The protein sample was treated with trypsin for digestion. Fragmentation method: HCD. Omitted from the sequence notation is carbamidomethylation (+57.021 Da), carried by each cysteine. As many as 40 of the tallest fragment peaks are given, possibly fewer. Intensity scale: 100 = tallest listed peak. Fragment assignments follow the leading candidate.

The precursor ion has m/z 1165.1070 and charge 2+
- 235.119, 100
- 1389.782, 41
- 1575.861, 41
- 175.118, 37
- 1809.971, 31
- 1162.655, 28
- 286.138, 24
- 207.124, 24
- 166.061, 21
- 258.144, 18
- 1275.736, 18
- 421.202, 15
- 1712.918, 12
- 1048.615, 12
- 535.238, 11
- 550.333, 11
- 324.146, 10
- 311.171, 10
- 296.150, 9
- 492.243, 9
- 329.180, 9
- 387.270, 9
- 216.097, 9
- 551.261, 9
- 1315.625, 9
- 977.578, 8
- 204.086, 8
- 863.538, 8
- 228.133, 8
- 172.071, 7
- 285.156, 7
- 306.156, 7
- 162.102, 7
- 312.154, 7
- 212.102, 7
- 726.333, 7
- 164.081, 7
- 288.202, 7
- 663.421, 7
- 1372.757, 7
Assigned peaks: 175.12 -> y1, 288.20 -> y2, 387.27 -> y3, 550.33 -> y4, 663.42 -> y5, 863.54 -> y7, 977.58 -> y8, 1048.62 -> y9, 1162.66 -> y10, 1275.74 -> y11, 1389.78 -> y12, 1575.86 -> y13, 1712.92 -> y14, 1809.97 -> y15, 286.14 -> b3, 1372.76 -> y12-NH3, 258.14 -> a3, 207.12 -> int(PH-CO), 228.13 -> int(NI), 235.12 -> int(PH), 296.15 -> int(HW-CO), 306.16 -> int(APH), 324.15 -> int(HW), 535.24 -> int(PHWN)
Hits:
1. N[Deamidated]GIYAPHWNINANSLLYVIR, 75%
2. other, 25%
Observed mass: 2328.199 Da